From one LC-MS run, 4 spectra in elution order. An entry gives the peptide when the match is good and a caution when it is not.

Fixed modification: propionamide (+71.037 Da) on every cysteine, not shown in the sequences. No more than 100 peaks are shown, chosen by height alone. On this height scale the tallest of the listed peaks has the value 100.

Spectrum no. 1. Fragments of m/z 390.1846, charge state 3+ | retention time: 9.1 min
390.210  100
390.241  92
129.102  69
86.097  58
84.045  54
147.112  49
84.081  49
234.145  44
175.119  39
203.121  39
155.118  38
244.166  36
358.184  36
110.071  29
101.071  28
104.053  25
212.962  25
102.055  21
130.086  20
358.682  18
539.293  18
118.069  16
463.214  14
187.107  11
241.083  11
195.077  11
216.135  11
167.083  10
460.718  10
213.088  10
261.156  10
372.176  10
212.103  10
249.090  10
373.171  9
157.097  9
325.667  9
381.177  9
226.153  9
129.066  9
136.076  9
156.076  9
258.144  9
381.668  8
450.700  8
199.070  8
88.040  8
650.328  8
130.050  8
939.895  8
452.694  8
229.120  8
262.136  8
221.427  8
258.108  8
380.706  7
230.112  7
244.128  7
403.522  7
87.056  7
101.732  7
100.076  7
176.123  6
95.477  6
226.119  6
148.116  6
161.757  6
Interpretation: no confident match

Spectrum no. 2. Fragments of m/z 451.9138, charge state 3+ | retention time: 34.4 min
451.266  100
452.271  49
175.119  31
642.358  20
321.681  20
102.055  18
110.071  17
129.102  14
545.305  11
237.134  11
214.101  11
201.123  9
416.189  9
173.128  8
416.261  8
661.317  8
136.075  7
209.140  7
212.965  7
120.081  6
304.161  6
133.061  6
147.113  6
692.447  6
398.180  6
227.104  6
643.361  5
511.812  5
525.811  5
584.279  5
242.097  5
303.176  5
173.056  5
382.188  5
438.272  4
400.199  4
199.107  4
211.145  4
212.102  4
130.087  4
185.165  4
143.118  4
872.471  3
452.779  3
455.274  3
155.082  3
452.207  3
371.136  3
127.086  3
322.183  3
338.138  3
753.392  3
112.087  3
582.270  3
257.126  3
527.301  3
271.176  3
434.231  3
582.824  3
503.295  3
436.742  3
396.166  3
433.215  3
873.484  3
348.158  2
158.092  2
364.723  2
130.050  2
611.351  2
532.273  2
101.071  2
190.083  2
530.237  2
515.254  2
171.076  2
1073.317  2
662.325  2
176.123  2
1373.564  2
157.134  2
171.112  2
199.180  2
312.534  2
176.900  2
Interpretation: unknown

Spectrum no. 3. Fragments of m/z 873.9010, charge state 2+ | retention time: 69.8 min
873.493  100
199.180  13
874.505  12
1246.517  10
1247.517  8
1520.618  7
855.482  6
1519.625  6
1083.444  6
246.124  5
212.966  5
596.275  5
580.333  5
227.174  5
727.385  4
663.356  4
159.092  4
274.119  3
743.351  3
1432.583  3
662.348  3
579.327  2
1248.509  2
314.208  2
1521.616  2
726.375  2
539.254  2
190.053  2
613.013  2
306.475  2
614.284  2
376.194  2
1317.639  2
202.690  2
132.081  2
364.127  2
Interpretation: no confident match

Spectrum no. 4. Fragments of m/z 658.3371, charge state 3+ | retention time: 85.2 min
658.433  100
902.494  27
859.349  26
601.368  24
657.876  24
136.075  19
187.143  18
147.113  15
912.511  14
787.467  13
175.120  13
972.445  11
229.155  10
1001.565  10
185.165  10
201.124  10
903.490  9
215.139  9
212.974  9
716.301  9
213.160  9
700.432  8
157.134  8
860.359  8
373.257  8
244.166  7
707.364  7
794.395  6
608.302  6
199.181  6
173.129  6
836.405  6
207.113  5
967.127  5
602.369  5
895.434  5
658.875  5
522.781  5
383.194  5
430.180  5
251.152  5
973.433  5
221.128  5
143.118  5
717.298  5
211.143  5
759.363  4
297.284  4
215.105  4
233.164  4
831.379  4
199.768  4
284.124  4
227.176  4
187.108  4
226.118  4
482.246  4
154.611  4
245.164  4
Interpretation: unidentified

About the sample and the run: The sample was sourced from Bos taurus. The sample: strain: German Holstein; material: kidney cortex and medulla; medium: total mixed ration, 15% crude protein. The digest was prepared with trypsin. MS used: Q Exactive HF.